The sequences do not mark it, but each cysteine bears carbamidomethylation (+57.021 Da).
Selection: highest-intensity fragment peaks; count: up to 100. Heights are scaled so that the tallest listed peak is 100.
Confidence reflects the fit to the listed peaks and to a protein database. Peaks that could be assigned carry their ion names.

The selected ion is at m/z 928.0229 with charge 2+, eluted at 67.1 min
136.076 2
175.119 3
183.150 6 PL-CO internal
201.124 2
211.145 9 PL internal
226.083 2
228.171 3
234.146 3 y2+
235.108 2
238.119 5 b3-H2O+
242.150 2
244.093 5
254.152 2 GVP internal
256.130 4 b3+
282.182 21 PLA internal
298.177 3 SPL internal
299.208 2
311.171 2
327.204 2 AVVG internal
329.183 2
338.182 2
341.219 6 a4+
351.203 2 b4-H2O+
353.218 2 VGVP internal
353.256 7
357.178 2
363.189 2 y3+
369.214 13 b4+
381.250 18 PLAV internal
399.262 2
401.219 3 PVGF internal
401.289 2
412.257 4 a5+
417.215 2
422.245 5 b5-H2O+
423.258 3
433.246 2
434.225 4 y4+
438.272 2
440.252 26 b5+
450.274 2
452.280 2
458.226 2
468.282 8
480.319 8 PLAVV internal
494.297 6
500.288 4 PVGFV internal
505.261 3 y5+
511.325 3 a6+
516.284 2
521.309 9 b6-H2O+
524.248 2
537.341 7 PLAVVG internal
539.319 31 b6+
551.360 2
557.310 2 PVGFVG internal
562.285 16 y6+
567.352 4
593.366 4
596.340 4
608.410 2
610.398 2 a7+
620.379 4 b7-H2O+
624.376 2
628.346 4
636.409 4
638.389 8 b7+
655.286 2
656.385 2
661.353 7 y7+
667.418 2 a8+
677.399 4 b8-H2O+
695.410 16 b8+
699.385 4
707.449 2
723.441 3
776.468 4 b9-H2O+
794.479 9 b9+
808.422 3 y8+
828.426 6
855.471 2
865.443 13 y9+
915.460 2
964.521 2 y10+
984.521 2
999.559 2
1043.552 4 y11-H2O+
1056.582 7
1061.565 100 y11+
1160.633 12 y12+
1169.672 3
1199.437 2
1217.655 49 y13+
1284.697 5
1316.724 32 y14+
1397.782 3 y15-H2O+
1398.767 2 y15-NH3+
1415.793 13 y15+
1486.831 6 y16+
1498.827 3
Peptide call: ASPLAVVGVPVGFVGAAESK - 0.99
Precursor mass error: +3.3 ppm
Explained intensity: 78%
Bonds covered: 16 of 19
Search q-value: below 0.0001
Protein match: Cobalt-precorrin-8 methylmutase (GPY51_10580, A0A6L9JS48)
Species: Photorhabdus laumondii
Precursor neutral mass: 1854.031 Da
Order not fixed by the main ion series: A1-P3, S19-K20

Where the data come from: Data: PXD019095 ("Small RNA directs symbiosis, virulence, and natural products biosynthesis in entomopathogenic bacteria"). The material is from Photorhabdus laumondii. Proteins were subjected to digestion with trypsin. The measurements were made on Q Exactive.